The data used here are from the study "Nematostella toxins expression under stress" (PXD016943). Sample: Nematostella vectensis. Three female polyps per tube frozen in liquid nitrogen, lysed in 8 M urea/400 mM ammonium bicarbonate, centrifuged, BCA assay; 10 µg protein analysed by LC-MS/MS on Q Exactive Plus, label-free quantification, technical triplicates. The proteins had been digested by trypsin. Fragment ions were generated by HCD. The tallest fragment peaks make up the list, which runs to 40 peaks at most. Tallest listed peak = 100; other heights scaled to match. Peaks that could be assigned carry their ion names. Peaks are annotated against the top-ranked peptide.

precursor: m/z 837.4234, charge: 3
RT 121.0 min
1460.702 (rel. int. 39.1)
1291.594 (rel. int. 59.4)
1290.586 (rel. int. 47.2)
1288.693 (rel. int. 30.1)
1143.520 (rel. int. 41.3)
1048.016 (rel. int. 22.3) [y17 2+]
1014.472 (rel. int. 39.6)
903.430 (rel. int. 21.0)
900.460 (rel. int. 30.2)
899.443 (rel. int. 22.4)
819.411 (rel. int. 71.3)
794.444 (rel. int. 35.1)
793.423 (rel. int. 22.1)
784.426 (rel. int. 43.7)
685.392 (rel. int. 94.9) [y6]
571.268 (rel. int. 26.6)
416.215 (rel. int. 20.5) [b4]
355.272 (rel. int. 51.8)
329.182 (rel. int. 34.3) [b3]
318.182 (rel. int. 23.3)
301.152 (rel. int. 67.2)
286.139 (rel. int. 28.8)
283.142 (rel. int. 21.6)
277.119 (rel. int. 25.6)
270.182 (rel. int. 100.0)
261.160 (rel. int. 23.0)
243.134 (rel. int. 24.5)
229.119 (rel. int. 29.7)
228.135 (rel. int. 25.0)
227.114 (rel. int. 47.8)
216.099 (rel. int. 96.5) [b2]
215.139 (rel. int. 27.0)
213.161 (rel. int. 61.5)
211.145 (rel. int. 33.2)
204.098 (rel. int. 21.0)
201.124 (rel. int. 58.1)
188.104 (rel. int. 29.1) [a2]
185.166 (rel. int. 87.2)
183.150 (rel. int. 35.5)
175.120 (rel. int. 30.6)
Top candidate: NTLSPSFDEKFEWMIPEAQLK, probability 60%
Measured neutral mass: 2509.248 Da